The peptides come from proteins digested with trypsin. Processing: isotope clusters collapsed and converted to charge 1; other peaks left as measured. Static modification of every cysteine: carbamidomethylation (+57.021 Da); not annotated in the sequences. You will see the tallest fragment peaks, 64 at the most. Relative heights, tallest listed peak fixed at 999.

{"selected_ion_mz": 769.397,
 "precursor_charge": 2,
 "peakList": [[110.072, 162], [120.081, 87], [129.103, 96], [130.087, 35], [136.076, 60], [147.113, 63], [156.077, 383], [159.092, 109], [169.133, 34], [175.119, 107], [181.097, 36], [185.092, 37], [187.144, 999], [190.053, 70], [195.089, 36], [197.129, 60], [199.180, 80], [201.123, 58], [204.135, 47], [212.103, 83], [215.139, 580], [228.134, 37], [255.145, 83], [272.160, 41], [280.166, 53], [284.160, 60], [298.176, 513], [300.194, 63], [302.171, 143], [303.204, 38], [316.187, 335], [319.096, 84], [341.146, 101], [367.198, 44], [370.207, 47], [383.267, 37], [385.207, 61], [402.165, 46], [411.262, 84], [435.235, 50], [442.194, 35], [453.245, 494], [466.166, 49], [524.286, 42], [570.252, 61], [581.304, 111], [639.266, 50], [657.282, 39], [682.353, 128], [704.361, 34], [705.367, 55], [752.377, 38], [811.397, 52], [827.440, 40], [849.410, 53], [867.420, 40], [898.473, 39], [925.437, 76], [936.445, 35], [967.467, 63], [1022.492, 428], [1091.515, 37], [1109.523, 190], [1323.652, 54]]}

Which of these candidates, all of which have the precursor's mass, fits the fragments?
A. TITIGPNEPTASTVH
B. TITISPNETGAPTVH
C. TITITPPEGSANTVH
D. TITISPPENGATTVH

Best fit: B
Matched b and y ions stand at 6 for A, 13 for B, 6 for C and 8 for D.

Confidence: confident
Labelled peaks: 187.144: a2; 215.139: b2; 298.176: b3-H2O; 453.245: y4; 1022.492: y10; 156.077: y1; 316.187: b3; 1109.523: y11; 110.072: imm(H); 302.171: internal-TIS; 682.353: y7; 581.304: y6; 341.146: internal-PNE; 411.262: b4-H2O; 212.103: internal-PN; 255.145: y2; 925.437: y9; 570.252: internal-PNETGA; 284.160: internal-TIS-H2O; 197.129: b2-H2O; 201.123: internal-IS; 1323.652: y13; 811.397: y8; 435.235: y4-H2O; 402.165: internal-NETG; 524.286: y5; 1091.515: y11-H2O; 185.092: internal-SP; 442.194: internal-PNET